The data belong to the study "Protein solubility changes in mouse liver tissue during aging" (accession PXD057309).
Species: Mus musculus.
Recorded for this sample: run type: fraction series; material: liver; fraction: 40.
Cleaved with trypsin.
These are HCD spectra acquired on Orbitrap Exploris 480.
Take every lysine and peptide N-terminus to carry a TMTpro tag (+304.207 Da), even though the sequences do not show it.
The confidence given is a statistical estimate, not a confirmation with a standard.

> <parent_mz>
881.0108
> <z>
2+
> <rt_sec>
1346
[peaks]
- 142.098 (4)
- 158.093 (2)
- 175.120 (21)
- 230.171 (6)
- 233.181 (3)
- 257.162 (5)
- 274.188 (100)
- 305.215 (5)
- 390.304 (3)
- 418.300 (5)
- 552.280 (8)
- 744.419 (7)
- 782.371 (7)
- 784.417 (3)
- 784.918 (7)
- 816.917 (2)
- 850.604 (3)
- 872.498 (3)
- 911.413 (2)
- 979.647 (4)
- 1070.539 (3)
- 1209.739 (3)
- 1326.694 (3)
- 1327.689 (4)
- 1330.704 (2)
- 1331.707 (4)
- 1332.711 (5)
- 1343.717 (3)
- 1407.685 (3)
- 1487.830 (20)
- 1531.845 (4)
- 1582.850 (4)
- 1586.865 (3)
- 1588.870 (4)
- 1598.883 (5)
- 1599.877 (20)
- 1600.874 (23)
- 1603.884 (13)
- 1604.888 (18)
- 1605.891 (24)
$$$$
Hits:
#1 LKETEYDVR (0.99)
PTMs: only the fixed ones; Mass error: +6.0 ppm; Share of listed intensity explained: 57%; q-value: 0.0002; From protein: Arginase-1 (Arg1, Q61176); Location: 40-48; Organism: Mus musculus
Annotated peaks:
158.093 y1-17
175.120 y1
257.162 y2-17
274.188 y2
305.215 whole tag
390.304 a1
418.300 b1
552.280 y4
744.419 b7^2
782.371 y6
850.604 b2
872.498 parent-17^2
911.413 y7
979.647 b3
1209.739 b5
1326.694 y8-17
1327.689 y8-17 M+1
1343.717 y8
1487.830 b7